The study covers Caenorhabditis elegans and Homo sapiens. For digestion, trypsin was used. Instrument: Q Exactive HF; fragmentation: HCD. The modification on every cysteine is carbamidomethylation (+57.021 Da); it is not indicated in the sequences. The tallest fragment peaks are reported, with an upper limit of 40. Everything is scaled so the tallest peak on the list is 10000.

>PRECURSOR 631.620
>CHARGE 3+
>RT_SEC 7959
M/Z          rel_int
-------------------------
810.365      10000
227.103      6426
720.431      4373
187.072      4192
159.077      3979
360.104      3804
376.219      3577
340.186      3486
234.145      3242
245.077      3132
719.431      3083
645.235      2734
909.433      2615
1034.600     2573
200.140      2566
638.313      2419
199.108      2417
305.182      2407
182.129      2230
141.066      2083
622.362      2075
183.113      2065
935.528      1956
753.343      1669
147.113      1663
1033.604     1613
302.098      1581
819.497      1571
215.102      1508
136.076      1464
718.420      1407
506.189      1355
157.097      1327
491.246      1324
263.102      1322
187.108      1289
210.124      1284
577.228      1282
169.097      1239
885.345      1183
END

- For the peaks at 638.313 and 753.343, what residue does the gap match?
  With a residue mass of 115.027, aspartate (D) matches the gap of 115.030.

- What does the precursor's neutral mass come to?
  Take the m/z, subtract 1.00728, multiply what remains by 3, and you get 1891.838 Da.

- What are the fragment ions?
  147.113 y1 | 234.145 y2 | 305.182 y3 | 376.219 y4 | 491.246 y5 | 638.313 y6 | 753.343 y7 | 810.365 y8 | 909.433 y9 | 187.072 b2 | 302.098 b3 | 645.235 b6 | 159.077 a2 | 157.097 int. VG | 187.108 int. DV-CO | 199.108 int. PE-CO | 215.102 int. DV | 227.103 int. PE | 245.077 int. ED | 263.102 int. DF | 340.186 int. PEL | 360.104 int. DED

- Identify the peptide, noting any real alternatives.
  GEDEDVPELVGDFDAASK
Confidence: confident, 99%

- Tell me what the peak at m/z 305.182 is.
  The peak at m/z 305.182 is assigned to y3, which represents the last 3 residues (ASK), charge 1+.

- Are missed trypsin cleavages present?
  The peptide contains none.

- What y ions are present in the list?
  y1, y2, y3, y4, y5, y6, y7, y8 and y9.